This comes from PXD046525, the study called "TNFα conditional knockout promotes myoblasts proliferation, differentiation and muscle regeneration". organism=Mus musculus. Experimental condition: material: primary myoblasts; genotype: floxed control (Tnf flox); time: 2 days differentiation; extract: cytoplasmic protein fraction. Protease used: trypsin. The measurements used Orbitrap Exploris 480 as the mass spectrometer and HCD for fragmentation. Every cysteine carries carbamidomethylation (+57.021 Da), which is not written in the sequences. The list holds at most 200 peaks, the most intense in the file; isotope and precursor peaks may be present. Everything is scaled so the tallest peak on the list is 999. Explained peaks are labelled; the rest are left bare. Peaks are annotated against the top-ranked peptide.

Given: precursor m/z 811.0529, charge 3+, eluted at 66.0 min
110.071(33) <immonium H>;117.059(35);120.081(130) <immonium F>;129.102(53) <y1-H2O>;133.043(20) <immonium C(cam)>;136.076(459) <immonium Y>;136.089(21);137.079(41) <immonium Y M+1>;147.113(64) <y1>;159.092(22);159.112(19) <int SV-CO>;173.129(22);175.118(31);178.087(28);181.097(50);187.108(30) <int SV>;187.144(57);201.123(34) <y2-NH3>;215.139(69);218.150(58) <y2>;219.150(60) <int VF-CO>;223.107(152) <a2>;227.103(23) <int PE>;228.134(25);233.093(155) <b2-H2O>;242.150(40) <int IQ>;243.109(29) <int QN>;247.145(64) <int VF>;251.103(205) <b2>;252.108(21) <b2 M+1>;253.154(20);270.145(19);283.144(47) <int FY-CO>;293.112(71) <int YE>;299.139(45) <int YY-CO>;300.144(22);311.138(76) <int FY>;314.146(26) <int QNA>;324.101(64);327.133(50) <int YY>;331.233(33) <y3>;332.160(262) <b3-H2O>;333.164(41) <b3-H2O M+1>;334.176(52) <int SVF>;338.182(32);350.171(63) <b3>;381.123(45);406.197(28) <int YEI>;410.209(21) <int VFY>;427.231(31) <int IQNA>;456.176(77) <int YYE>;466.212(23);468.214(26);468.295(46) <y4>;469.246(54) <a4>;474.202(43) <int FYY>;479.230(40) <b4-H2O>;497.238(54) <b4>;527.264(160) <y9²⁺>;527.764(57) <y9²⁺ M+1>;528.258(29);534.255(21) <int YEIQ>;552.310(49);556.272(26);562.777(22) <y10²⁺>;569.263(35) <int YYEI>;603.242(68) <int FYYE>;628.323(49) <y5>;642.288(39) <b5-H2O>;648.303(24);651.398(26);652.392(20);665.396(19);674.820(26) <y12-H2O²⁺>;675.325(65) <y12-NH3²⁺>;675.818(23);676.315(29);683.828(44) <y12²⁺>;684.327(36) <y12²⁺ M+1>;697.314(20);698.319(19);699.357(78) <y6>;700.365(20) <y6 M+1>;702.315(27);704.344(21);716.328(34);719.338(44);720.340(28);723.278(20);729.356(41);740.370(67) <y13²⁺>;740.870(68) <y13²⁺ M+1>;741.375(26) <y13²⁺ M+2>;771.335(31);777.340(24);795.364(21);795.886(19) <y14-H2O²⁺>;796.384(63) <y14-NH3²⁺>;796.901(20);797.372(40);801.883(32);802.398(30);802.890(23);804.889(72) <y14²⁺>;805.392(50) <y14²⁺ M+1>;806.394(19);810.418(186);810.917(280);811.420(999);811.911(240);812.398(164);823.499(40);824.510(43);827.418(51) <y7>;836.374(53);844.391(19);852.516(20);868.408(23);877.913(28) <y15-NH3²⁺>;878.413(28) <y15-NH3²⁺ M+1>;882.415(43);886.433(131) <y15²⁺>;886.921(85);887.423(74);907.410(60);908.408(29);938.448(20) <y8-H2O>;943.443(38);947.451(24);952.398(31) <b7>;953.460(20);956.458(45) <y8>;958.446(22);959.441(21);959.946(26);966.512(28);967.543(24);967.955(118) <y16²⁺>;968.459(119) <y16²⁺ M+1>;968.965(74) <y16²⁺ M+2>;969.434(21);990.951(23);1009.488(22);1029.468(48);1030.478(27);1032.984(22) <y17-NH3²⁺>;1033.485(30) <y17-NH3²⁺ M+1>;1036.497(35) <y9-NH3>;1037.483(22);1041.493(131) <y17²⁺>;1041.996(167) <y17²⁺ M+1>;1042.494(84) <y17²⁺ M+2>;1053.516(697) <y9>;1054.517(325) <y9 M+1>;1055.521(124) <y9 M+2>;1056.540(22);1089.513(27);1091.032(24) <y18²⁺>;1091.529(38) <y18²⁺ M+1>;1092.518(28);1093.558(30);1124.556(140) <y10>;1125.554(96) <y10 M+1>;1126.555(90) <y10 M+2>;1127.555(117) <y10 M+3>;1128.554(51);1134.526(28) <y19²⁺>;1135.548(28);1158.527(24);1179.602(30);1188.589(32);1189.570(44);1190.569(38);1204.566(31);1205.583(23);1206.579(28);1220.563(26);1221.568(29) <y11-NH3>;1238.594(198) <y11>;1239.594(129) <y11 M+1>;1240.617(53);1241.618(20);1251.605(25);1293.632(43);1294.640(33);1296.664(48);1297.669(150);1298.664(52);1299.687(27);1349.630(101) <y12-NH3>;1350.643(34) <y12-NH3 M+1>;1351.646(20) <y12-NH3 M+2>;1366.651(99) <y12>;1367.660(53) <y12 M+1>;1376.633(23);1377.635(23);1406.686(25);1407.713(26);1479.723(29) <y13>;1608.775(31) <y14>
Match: YSVFYYEIQNAPEQACHLAK
Reliability: firm
Alternative assignments: none found
Modified residues: only the fixed ones | Molecular formula: C111H159N27O33S | Precursor mass error: +2.2 ppm | Share of listed intensity explained: 59% | Backbone bonds with an ion: 19 of 19 | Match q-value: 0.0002 | Species: Mus musculus | Neutral mass: 2430.137 Da | Stretches of unproven order: none